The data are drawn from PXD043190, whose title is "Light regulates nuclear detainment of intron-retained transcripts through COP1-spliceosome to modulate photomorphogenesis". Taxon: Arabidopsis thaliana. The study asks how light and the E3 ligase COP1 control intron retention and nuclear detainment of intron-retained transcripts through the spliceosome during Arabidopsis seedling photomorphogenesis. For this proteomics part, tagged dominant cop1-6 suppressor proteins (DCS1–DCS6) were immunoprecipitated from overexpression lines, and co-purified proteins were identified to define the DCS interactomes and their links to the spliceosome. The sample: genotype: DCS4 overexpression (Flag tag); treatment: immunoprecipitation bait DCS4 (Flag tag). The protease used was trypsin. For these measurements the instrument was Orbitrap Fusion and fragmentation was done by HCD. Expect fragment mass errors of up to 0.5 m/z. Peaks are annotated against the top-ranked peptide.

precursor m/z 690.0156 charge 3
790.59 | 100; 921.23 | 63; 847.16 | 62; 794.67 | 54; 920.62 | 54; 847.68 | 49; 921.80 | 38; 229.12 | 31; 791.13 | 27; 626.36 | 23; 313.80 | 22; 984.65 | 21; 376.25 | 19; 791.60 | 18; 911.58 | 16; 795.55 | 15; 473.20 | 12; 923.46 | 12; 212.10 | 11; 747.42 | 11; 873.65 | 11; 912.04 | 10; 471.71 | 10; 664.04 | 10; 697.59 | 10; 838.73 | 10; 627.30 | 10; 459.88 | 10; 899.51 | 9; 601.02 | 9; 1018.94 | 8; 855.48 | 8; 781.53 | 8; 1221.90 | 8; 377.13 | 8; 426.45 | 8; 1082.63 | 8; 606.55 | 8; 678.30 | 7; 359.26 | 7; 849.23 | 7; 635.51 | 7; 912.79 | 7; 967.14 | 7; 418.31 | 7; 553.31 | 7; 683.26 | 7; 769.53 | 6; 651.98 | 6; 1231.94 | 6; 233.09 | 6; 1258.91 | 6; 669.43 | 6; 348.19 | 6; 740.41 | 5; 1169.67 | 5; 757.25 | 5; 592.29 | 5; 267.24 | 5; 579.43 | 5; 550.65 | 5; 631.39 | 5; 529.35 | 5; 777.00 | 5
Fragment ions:
m/z 529.35: y4
m/z 626.36: y5 +P
m/z 313.80: y5++
m/z 697.59: y6 +A
m/z 794.67: y7 +P
m/z 1221.90: y12
m/z 790.59: y15++ +SDR
m/z 847.16: y16++ +I
m/z 920.62: y17++ +F
m/z 229.12: b2 +NN
m/z 376.25: b3 +F
m/z 473.20: b8++
m/z 781.53: y15-H2O++
m/z 911.58: y17-H2O++
m/z 212.10: b2-NH3
m/z 359.26: b3-NH3
m/z 348.19: a3
m/z 627.30: y5 M+1
m/z 795.55: y7 M+1
Interpretation: NNFISDRPATGTPAPWAPR - 0.99
Molecular formula: C92H138N28O27; Theoretical neutral mass: 2067.0286 Da; Precursor error: -1.8 ppm; Share of listed intensity explained: 49%; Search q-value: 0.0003; Order not fixed by the main ion series: S5-R7, A9-T12, W16-R19